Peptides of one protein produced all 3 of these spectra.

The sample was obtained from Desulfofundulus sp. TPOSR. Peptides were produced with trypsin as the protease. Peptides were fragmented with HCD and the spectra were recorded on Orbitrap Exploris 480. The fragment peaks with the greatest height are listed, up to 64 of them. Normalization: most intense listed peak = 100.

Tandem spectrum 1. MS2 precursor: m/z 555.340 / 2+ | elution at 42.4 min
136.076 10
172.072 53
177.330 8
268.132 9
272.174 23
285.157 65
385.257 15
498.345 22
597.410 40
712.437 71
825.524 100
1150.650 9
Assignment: NGLLDVLIPR
Match confidence: 99%
Competing matches: nothing close
Fragment assignments:
825.524: y7
712.437: y6
285.157: b3
172.072: b2
597.410: y5
272.174: y2
498.345: y4
385.257: y3
268.132: b3-NH3

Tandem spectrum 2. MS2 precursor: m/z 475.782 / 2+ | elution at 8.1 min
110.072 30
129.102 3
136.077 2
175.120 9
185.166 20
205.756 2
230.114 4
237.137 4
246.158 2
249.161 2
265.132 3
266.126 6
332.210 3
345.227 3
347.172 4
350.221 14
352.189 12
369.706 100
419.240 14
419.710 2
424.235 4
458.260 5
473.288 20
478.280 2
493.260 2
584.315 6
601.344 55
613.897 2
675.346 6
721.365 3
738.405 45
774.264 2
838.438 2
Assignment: LVHQQVAR
Match confidence: 99%
Competing matches: nothing close
Fragment assignments:
369.706: y6++
601.344: y5
738.405: y6
110.072: imm. H
185.166: a2
473.288: y4
419.240: y7++
350.221: b3
175.120: y1
266.126: HQ internal
584.315: y5-NH3
237.137: VH internal
332.210: b3-H2O
345.227: y3
478.280: b4
246.158: y2

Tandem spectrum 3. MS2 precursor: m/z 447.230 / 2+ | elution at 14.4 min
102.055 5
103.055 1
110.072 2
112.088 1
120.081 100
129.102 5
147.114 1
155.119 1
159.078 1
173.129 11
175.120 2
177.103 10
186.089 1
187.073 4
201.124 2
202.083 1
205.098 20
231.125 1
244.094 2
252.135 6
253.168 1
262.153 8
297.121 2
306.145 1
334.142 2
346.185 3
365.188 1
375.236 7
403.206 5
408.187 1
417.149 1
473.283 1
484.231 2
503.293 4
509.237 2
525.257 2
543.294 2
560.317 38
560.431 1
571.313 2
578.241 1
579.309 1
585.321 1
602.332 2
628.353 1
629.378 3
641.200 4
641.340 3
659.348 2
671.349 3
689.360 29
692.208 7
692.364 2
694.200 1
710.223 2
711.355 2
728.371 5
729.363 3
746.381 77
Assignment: FGEGQIRS
Match confidence: 99%
Competing matches: nothing close
Fragment assignments:
120.081: imm. F
746.381: y7
560.317: y5
689.360: y6
205.098: b2
177.103: a2
262.153: y2
375.236: y3
728.371: y7-H2O
102.055: imm. E
503.293: y4
187.073: GE internal
671.349: y6-H2O
543.294: y5-NH3
334.142: b3
244.094: GEG internal
112.088: imm. R-NH3
159.078: GE-CO internal
306.145: a3
186.089: GQ internal

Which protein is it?
Gamma-glutamyl phosphate reductase (proA, A0A1M6FHS5, Desulfofundulus thermosubterraneus).

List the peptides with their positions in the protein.
NGLLDVLIPR (198-207), LVHQQVAR (267-274), FGEGQIRS (413-420).

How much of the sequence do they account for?
Of 420 residues, they cover 26 (6%).